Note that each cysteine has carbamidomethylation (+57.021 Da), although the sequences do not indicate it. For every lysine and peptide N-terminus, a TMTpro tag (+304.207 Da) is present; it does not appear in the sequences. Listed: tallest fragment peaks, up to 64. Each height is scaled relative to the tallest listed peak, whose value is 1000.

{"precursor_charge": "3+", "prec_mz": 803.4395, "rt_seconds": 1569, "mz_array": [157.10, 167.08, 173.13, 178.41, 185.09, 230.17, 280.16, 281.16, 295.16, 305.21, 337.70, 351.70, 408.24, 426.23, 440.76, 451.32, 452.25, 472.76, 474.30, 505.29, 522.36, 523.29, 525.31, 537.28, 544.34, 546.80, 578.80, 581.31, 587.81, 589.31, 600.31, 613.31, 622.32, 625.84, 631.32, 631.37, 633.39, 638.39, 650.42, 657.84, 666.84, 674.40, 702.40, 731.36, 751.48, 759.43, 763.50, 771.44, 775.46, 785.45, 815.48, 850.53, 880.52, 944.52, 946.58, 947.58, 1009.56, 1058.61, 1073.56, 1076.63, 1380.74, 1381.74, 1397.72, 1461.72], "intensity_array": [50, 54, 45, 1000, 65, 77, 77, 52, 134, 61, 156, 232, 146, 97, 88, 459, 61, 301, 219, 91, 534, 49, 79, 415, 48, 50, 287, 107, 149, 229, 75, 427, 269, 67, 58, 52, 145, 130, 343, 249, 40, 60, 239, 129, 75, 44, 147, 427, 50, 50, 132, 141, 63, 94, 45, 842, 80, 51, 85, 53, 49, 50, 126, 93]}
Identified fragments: 157.10 = internal-PS-CO; 167.08 = internal-PS-H2O; 185.09 = internal-PS; 295.16 = b2++; 305.21 = cleaved tag; 351.70 = b3++; 408.24 = b4++; 426.23 = internal-PSLQ; 451.32 = y1; 452.25 = b1; 472.76 = b5++; 474.30 = y6++; 522.36 = y2; 525.31 = b2-CH4SO; 537.28 = b6++; 578.80 = b7-H2O++; 587.81 = b7++; 589.31 = b2; 622.32 = b8-H2O++; 631.32 = b8++; 633.39 = y3-NH3; 638.39 = b3-CH4SO; 650.42 = y3; 657.84 = b9-H2O++; 666.84 = b9++; 674.40 = a3; 702.40 = b3; 731.36 = b10++; 751.48 = b4-CH4SO; 763.50 = y4; 815.48 = b4; 850.53 = y5; 880.52 = b5-CH4SO; 944.52 = b5; 947.58 = y6; 1009.56 = b6-CH4SO; 1058.61 = y7-H2O; 1073.56 = b6; 1076.63 = y7; 1397.72 = b10-CH4SO; 1461.72 = b10
Rank 1: M(+15.99)HILEETSAEPSLQAK, high, 99%
Modified residues: oxidation on M1 | Calculated monoisotopic mass: 2407.2914 Da | Precursor error: +2.2 ppm | Backbone bonds with an ion: 15 of 15 | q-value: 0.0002 | Source protein: Myocardin-related transcription factor A (MRTFA, Q969V6) | Residues: 42-57 | Observed mass: 2407.297 Da | Order not fixed by the main ion series: none

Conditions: Source species: Homo sapiens. The peptides come from proteins digested with trypsin. Data were collected with HCD fragmentation on Orbitrap Fusion Lumos.